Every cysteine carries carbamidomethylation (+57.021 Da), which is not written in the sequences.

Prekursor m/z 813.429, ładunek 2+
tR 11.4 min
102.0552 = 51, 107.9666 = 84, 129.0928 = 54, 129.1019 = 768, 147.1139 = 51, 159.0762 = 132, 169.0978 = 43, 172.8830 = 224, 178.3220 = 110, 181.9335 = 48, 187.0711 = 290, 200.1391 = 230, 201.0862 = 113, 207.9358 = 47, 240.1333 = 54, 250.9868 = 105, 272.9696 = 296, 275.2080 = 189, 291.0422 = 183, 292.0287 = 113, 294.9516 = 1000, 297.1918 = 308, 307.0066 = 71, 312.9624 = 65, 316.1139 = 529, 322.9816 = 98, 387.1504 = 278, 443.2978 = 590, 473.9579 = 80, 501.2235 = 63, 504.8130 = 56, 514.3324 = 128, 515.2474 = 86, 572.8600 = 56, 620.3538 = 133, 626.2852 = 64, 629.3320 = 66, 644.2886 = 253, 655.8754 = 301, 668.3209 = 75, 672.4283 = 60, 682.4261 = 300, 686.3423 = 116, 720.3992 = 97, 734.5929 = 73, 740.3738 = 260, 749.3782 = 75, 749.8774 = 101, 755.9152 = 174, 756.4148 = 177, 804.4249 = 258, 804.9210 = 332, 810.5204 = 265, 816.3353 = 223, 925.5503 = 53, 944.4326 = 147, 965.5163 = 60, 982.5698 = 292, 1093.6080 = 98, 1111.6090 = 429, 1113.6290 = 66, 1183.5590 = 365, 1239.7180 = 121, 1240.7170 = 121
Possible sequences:
- DAEAKEGDKPAAPAKK	99%
Modifications: none | Molecular formula: C69H116N20O25 | Share of listed intensity explained: 71% | Bonds covered: 13 of 15 | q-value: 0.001 | Species: Xenopus laevis
Interpreted peaks: 147.11 (y1); 275.21 (y2); 443.30 (y4); 514.33 (y5); 682.43 (y7); 810.52 (y8); 925.55 (y9); 982.57 (y10); 1111.61 (y11); 1239.72 (y12); 620.35 (y12++); 655.88 (y13++); 720.40 (y14++); 755.92 (y15++); 187.07 (b2); 316.11 (b3); 387.15 (b4); 515.25 (b5); 644.29 (b6); 816.34 (b8); 944.43 (b9); 1183.56 (b12); 740.37 (b15++); 129.10 (y1-H2O); 1093.61 (y11-H2O); 626.29 (b6-H2O); 159.08 (a2); 804.42 (precursor-H2O++); 804.92 (precursor-NH3++); 169.10 (internal PA); 200.14 (internal AK); 201.09 (internal AE); 240.13 (internal PAA); 297.19 (internal KPA); 102.06 (imm(E)); 756.41 (y15++ iso1); 1240.72 (y12 iso1)

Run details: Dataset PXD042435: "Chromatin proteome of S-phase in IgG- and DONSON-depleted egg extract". The sample analysed here came from Xenopus laevis. Peptides were generated by digestion with trypsin. The mass spectrometer used for acquisition was Orbitrap Fusion Lumos.